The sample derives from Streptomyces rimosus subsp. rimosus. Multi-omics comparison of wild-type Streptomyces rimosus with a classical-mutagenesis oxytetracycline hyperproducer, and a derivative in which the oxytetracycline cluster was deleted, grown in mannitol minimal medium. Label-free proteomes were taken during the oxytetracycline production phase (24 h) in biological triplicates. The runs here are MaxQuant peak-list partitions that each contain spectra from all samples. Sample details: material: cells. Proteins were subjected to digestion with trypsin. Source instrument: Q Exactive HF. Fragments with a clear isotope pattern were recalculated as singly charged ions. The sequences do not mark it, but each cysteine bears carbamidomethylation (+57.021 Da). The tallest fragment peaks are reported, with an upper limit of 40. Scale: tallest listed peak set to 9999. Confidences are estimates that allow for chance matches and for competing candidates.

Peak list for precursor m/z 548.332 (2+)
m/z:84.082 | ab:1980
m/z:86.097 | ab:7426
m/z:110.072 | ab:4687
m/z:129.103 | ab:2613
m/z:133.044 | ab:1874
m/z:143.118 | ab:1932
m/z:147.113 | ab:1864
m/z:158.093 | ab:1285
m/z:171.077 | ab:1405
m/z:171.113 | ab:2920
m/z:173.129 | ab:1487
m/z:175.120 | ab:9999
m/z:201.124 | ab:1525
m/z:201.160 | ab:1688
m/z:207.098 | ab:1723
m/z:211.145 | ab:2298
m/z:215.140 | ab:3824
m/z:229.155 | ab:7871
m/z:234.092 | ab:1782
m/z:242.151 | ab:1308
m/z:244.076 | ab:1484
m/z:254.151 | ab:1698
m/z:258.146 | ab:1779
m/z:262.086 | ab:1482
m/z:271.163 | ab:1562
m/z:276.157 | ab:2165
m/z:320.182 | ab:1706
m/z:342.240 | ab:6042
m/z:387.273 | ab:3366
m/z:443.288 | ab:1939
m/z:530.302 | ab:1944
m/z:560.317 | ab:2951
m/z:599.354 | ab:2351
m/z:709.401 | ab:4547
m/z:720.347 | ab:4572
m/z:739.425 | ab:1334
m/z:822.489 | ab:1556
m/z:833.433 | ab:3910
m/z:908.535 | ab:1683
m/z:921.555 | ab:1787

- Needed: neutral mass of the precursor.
  1094.649 Da; that is (m/z − 1.00728) times 2.

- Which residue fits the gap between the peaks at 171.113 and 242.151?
  The residue matching the gap of 71.038 is alanine (A), residue mass 71.037.

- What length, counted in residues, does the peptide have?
  10 amino acid residues.

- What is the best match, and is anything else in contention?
  VAAVRPDLVR
Match confidence: 0.90

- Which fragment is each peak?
    175.120 y1
  387.273 y3
  599.354 y5
  171.113 b2
  242.151 b3
  709.401 b7
  822.489 b8
  921.555 b9
  158.093 y1-NH3
  908.535 y8-NH3
  143.118 a2
  86.097 L/I immonium

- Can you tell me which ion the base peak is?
  m/z 175.120 is due to y1, that is, the last residue (R), charge 1+.

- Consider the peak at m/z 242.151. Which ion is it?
  Assignment for m/z 242.151: b3, i.e. the first 3 residues (VAA), charge 1+.

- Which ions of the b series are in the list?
  b2, b3, b7, b8 and b9.